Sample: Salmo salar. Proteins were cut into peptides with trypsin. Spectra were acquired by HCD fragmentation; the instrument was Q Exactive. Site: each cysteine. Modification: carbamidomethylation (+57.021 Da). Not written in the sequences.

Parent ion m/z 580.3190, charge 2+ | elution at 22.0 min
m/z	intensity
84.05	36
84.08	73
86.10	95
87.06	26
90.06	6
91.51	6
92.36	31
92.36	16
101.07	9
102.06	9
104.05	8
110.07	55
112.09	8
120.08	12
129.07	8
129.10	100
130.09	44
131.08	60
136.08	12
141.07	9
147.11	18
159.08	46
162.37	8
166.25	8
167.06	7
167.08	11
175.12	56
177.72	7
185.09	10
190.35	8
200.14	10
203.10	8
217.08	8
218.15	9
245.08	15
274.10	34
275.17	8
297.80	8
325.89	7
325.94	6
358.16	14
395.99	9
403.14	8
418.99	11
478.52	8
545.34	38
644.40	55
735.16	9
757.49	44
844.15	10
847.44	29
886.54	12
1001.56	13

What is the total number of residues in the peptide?
Length: 10 residues.

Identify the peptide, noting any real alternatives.
SADELVEIKR - 99%

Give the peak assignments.
86.10: imm L/I
84.08: imm K-17
131.08: a2
175.12: y1
644.40: y5
159.08: b2
757.49: y6
545.34: y4
84.05: imm E-18
274.10: b3
358.16: int DEL
1001.56: y8
886.54: y7
102.06: imm E
141.07: b2-18
112.09: imm R-17
403.14: b4

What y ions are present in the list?
y1, y4, y5, y6, y7 and y8.

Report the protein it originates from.
Annexin (ANX2A, B5XBM7), residues 135 to 144.

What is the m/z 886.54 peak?
The peak at m/z 886.54 belongs to y7, i.e. the last 7 residues (ELVEIKR), charge 1+.

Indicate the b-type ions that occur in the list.
b2, b3 and b4.